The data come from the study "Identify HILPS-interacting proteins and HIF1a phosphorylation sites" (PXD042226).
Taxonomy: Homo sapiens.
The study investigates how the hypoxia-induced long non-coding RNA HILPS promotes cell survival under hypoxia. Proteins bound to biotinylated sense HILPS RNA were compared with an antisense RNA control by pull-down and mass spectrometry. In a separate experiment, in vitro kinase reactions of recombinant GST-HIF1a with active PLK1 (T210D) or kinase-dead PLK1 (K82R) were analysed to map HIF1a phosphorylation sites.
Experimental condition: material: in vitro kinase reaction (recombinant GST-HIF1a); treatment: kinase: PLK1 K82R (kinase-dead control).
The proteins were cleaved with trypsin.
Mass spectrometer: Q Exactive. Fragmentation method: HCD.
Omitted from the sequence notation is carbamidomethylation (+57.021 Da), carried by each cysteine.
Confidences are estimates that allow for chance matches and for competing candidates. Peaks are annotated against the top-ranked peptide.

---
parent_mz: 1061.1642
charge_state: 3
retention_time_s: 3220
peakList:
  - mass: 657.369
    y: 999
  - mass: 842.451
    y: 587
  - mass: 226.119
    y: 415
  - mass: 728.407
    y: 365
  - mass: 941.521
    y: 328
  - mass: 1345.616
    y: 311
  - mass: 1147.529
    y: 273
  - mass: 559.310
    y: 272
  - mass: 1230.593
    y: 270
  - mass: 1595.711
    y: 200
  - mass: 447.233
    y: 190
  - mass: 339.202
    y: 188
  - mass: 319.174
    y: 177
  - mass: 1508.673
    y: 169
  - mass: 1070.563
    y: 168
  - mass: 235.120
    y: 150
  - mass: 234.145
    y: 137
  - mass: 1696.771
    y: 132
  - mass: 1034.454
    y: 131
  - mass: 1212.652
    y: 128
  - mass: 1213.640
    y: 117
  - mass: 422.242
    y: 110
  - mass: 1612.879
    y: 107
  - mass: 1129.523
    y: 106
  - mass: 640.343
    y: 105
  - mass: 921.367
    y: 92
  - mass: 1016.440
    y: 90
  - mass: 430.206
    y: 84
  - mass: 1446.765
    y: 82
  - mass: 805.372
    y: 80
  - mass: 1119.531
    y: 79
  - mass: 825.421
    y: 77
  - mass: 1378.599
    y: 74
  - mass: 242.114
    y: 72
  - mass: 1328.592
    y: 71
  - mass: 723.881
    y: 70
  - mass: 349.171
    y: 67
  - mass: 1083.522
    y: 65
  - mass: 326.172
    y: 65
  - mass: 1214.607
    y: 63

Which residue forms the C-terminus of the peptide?
Arginine, written R.

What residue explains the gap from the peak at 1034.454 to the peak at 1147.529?
The observed gap, 113.075, agrees with the residue mass of leucine or isoleucine (L/I), 113.084.

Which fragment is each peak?
226.119  PQ internal
319.174  y(3)
339.202  LPQ internal
430.206  y(4)-17
447.233  y(4)
640.343  y(6)-17
657.369  y(6)
728.407  y(7)
825.421  y(8)-17
842.451  y(8)
941.521  y(9)
1016.440  b(10)-18
1034.454  b(10)
1070.563  y(10)
1119.531  a(11)
1129.523  b(11)-18
1147.529  b(11)
1230.593  y(11)
1328.592  y(12)-17
1345.616  y(12)
1508.673  y(13)
1595.711  y(14)
1696.771  y(15)

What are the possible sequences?
1) LLGQSM[+15.9949]DESGLPQLTSYDCEVNAPIQGSR 99%

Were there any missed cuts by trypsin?
None were missed.

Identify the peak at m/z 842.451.
What appears at m/z 842.451 is y(8), namely the last 8 residues (NAPIQGSR), charge 1+.